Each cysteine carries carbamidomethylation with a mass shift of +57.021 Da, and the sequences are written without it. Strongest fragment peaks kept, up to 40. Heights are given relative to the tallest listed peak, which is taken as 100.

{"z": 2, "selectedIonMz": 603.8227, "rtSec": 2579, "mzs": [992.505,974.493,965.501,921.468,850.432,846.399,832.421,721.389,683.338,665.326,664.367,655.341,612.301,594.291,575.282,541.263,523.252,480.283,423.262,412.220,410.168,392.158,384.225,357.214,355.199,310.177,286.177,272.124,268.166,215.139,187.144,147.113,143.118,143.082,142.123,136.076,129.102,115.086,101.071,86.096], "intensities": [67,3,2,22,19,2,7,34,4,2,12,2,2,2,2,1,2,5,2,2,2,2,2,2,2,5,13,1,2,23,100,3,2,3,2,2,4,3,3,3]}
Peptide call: TIAAEGPSGLYK
Probability: 0.99
Not ruled out: none close
Modified residues: none | Chemical formula: C54H87N13O18 | Theoretical neutral mass: 1205.6292 Da | Precursor mass error: +1.4 ppm | Matched intensity: 90% | Cleavages seen: 9 of 11 | Protein: Mitochondrial carnitine/acylcarnitine carrier-like protein (KIW84_023946, A0A9D5B751) | Species: Pisum sativum | Stretches of unproven order: T1-I2, P7-S8
Ions assigned:
ion	m/z
immonium L/I	86.096
internal-AA-CO	115.086
y1-H2O	129.102
immonium Y	136.076
internal-AA	143.082
y1	147.113
a2	187.144
b2	215.139
b3-H2O	268.166
internal-AAE	272.124
b3	286.177
y2	310.177
internal-PSGL	355.199
b4	357.214
y3	423.262
y4	480.283
y6	664.367
y7	721.389
y8-H2O	832.421
y8	850.432
y9	921.468
y10-H2O	974.493
y10	992.505

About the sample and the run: The specimen is from Lathyrus oleraceus. Sample details: material: chloroplast membrane fraction; extract: sucrose gradient membrane fraction, in-gel tryptic digest. Proteolysis: trypsin. The mass spectrometer used for acquisition was Orbitrap Eclipse.